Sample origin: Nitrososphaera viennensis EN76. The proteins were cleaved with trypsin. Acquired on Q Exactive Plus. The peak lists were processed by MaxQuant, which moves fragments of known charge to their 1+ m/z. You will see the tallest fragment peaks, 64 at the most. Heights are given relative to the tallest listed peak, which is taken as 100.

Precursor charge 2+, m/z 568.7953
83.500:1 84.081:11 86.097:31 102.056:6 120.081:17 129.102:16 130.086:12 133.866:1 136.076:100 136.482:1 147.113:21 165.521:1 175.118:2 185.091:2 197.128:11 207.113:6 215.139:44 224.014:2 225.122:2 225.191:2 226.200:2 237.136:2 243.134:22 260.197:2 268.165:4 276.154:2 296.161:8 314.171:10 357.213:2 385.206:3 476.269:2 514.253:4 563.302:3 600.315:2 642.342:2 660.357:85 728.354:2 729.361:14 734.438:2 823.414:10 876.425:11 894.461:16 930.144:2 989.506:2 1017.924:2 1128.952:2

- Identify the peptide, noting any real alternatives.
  {"ELAYPSSIEK": 0.99}

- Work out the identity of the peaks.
  147.113: y1, 276.154: y2, 476.269: y4, 563.302: y5, 660.357: y6, 823.414: y7, 894.461: y8, 243.134: b2, 314.171: b3, 129.102: y1-H2O, 130.086: y1-NH3, 642.342: y6-H2O, 225.122: b2-H2O, 296.161: b3-H2O, 102.056: a1, 215.139: a2, 185.091: int PS, 385.206: int PSSI, 514.253: int PSSIE, 84.081: K-NH3 immonium, 86.097: L/I immonium, 136.076: Y immonium

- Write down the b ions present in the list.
  b2 and b3.